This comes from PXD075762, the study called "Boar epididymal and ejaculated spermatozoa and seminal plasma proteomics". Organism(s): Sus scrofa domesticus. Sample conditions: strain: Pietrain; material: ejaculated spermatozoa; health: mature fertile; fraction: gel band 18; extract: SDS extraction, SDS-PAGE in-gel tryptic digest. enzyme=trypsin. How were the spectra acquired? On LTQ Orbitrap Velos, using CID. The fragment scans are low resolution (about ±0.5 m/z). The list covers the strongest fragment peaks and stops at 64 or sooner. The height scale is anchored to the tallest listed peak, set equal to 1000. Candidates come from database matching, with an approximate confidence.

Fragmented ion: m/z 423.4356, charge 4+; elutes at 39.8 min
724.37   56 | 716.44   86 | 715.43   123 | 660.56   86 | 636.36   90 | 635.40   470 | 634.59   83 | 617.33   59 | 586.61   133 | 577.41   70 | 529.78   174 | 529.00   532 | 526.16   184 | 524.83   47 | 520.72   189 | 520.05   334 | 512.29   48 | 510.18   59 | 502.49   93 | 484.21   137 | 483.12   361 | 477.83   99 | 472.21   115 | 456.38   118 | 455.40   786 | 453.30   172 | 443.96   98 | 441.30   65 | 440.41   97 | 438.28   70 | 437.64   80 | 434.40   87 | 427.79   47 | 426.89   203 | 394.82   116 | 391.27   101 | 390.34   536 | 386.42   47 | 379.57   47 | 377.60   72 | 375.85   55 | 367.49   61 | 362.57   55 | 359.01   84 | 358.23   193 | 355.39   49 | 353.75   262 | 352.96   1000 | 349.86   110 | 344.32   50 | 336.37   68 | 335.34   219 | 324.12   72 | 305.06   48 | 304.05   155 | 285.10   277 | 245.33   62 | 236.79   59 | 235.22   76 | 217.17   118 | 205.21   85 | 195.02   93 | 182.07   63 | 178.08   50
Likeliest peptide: N(+0.98)EKFDFGHWGHC(+57.02)R
Match confidence: 80%
Precursor neutral mass: 1689.713 Da
Annotated peaks:
724.37   56 unassigned | 716.44   86 unassigned | 715.43   123 y5 | 660.56   86 unassigned | 636.36   90 b5+i | 635.40   470 b5 | 634.59   83 unassigned | 617.33   59 b5-H2O | 586.61   133 y9²⁺ | 577.41   70 unassigned | 529.78   174 unassigned | 529.00   532 y8²⁺ | 526.16   184 y12³⁺ | 524.83   47 unassigned | 520.72   189 unassigned | 520.05   334 unassigned | 512.29   48 y4-NH3 | 510.18   59 unassigned | 502.49   93 unassigned | 484.21   137 unassigned | 483.12   361 y11³⁺ | 477.83   99 unassigned | 472.21   115 y3 | 456.38   118 unassigned | 455.40   786 y7²⁺ | 453.30   172 unassigned | 443.96   98 unassigned | 441.30   65 unassigned | 440.41   97 unassigned | 438.28   70 unassigned | 437.64   80 unassigned | 434.40   87 unassigned | 427.79   47 unassigned | 426.89   203 y6²⁺ | 394.82   116 unassigned | 391.27   101 unassigned | 390.34   536 unassigned | 386.42   47 unassigned | 379.57   47 unassigned | 377.60   72 unassigned | 375.85   55 unassigned | 367.49   61 unassigned | 362.57   55 unassigned | 359.01   84 unassigned | 358.23   193 unassigned | 355.39   49 unassigned | 353.75   262 unassigned | 352.96   1000 y8³⁺ | 349.86   110 unassigned | 344.32   50 unassigned | 336.37   68 unassigned | 335.34   219 y2 | 324.12   72 unassigned | 305.06   48 unassigned | 304.05   155 unassigned | 285.10   277 y6³⁺ | 245.33   62 b2 | 236.79   59 unassigned | 235.22   76 unassigned | 217.17   118 a2 | 205.21   85 unassigned | 195.02   93 unassigned | 182.07   63 unassigned | 178.08   50 unassigned